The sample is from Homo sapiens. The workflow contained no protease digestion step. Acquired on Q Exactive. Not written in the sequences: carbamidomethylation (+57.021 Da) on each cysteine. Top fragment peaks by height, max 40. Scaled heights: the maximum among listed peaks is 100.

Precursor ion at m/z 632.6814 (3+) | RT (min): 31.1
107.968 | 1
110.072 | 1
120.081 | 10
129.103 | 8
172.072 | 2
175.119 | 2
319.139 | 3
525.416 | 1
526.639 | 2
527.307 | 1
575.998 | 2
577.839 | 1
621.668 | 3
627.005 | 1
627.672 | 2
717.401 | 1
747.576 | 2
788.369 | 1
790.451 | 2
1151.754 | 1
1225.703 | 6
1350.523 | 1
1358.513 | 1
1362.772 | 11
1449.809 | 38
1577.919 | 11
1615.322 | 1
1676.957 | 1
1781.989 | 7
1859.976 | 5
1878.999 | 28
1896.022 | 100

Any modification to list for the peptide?
No.

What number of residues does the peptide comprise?
Residue count: 16.

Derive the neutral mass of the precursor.
The calculation (m/z − 1.00728) × 3 returns 1895.022 Da.

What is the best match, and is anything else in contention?
NGFKSHALQLNNRQIR
Certainty: 99%
Other contenders: none found

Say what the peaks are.
110.072 -> Imm-H, 120.081 -> Imm-F, 172.072 -> b2, 175.119 -> y1, 319.139 -> b3, 526.639 -> y13(3+), 577.839 -> y9(2+), 627.005 -> p-NH3(3+), 1225.703 -> y10, 1362.772 -> y11, 1449.809 -> y12, 1577.919 -> y13, 1781.989 -> y15, 1896.022 -> p